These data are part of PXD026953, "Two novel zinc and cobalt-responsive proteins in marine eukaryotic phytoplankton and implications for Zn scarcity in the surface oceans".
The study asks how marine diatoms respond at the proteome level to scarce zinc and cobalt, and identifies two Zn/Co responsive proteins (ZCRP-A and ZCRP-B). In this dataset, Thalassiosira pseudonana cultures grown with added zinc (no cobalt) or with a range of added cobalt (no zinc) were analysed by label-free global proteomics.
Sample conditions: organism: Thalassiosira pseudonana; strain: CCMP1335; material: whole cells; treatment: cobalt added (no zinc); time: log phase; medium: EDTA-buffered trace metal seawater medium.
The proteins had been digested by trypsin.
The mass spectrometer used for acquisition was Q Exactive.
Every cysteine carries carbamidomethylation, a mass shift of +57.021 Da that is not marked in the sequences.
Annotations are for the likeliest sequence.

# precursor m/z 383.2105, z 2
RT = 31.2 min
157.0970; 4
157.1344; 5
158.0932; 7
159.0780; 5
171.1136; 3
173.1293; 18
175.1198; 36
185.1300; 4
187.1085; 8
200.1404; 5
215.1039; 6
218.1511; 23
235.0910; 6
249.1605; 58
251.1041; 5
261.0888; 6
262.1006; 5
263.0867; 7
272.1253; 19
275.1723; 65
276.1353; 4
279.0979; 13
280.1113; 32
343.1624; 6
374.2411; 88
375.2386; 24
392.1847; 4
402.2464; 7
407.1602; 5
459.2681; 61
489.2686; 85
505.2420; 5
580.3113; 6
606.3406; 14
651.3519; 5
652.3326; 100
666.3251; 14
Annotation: 157.0970: int(VG) | 187.1085: int(DV-CO) | 200.1404: y2-H2O | 215.1039: int(DV) | 218.1511: y2 | 249.1605: a2 | 251.1041: int(YD-CO) | 272.1253: int(DVG) | 275.1723: y3 | 279.0979: int(YD) | 343.1624: int(DVGA) | 374.2411: y4 | 392.1847: b3 | 489.2686: y5 | 652.3326: y6
Assignment: IYDVGAK
Estimated confidence: very high
Also possible: n/a
Modifications: none
Chemical formula: C35H56N8O11
Calculated mass: 764.4069 Da
Mass error: -0.5 ppm
Matched intensity: 64%
Backbone bonds with an ion: 5 of 6
Source protein: RL10, ribosomal protein 10 60S large ribosomal subunit (RL10, B8C3Y3)